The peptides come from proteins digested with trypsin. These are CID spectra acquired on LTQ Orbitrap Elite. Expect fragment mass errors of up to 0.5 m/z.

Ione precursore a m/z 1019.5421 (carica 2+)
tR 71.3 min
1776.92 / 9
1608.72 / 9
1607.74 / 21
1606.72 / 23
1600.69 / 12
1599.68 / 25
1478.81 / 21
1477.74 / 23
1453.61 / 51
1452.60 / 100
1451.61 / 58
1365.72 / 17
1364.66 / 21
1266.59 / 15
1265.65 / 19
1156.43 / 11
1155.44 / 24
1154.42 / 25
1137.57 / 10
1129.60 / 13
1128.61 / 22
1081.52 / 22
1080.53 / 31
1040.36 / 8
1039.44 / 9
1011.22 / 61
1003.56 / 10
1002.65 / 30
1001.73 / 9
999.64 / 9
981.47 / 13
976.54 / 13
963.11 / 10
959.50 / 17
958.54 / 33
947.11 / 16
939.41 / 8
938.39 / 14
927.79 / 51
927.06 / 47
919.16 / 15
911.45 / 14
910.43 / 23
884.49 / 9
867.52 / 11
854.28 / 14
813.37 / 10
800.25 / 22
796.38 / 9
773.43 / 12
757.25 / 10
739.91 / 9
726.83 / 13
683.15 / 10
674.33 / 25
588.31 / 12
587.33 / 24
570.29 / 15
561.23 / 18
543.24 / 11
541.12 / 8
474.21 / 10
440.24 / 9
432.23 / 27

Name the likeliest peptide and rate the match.
NAPNELRDAVGQVIEGLDK
Confidence: 90%

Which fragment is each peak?
432.23 is y4+, 543.24 is y5-H2O+, 561.23 is y5+, 674.33 is y6+, 773.43 is y7+, 884.49 is y8-NH3+, 910.43 is b8+, 911.45 is b8+ isotope, 927.06 is y17++, 958.54 is y9+, 959.50 is y9+ isotope, 981.47 is b9+, 1080.53 is b10+, 1081.52 is b10+ isotope, 1128.61 is y11+, 1129.60 is y11+ isotope, 1137.57 is b11+, 1265.65 is b12+, 1266.59 is b12+ isotope, 1364.66 is b13+, 1365.72 is b13+ isotope, 1477.74 is b14+, 1478.81 is b14+ isotope, 1606.72 is b15+, 1607.74 is b15+ isotope, 1776.92 is b17+

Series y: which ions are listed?
y4, y5, y6, y7, y9, y11 and y17.

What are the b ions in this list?
b8, b9, b10, b11, b12, b13, b14, b15 and b17.

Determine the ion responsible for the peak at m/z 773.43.
The ion y7+ accounts for m/z 773.43: the last 7 residues (VIEGLDK), charge 1+.